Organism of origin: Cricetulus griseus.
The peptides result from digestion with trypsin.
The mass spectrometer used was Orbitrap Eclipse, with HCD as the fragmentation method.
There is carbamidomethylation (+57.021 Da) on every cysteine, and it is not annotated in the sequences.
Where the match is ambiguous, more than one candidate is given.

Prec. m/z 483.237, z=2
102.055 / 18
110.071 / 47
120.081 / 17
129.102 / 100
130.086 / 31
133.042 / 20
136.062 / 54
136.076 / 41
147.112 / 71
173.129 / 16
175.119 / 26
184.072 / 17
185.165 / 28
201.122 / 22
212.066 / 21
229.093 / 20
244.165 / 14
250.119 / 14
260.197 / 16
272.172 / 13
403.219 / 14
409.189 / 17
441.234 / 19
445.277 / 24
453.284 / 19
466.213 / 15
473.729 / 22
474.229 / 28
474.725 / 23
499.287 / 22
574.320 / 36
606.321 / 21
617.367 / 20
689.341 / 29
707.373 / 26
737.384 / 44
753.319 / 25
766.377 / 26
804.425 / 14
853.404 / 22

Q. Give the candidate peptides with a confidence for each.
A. NNYENALK
Posterior probability: 99%
Also possible: none in contention

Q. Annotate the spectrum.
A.
ion	m/z
immonium E	102.055
y1-18	129.102
y1-17	130.086
immonium Y	136.076
y1	147.112
b2-17	212.066
b2	229.093
y2	260.197
y4	445.277
precursor-18^2+	474.229
precursor-17^2+	474.725
y5	574.320
y6	737.384

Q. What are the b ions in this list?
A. b2.

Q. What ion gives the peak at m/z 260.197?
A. m/z 260.197 is identified as y2, representing the last 2 residues (LK), charge 1+.